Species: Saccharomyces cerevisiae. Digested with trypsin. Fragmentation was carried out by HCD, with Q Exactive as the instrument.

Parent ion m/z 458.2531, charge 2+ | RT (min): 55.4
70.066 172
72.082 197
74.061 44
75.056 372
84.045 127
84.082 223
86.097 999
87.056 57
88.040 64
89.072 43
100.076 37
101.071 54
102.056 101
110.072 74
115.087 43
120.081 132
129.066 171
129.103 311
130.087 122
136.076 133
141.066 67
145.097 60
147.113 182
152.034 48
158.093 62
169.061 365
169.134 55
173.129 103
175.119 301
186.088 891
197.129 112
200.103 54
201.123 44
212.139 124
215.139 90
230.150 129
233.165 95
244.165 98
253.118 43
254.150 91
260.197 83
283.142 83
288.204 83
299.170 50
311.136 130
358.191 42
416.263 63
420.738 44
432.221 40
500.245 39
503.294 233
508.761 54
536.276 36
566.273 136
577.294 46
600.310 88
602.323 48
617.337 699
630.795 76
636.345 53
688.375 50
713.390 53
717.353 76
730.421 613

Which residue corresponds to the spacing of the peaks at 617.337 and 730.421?
The residue mass of leucine or isoleucine (L/I) is 113.084, which matches the gap of 113.084.

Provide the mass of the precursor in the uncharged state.
914.492 Da; that is (m/z − 1.00728) times 2.

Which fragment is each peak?
86.10 Imm-L/I; 186.09 b2; 617.34 y5; 730.42 y6; 169.06 b2-NH3; 175.12 y1; 503.29 y4; 84.05 Imm-Q-NH3; 600.31 y5-NH3; 288.20 y2; 416.26 y3; 158.09 a2; 87.06 Imm-N; 101.07 Imm-Q; 713.39 y6-NH3; 299.17 b3; 420.74 y7-H2O++; 500.25 b5

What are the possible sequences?
1) GQINSQLR (confidence 99%)